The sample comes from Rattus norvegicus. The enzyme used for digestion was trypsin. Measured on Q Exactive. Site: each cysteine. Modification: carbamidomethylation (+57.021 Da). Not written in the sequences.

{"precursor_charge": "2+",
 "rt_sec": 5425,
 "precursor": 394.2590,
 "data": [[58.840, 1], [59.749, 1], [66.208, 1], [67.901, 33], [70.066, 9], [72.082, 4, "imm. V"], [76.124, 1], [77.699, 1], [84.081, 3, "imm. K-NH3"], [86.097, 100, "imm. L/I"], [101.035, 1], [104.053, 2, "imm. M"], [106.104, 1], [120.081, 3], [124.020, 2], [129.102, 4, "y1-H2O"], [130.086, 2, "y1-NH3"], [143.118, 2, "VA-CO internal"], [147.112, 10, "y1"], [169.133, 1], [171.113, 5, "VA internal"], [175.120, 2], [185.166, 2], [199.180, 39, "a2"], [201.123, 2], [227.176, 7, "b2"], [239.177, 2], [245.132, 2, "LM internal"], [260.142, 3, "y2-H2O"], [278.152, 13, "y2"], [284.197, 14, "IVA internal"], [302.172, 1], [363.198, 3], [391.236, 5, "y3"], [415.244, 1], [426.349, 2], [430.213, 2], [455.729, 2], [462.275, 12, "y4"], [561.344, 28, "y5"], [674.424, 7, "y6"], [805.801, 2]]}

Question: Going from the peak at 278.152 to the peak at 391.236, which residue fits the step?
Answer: For a gap of 113.084, the match is leucine or isoleucine (L/I), with residue mass 113.084.

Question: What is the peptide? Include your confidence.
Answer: LIVALMK, 98%

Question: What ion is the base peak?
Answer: That's imm. L/I at m/z 86.097, in other words the immonium ion of leucine or isoleucine.

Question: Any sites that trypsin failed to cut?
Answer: The peptide contains none.

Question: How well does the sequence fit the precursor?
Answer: Computed m/z 394.2591, giving -0.4 ppm error.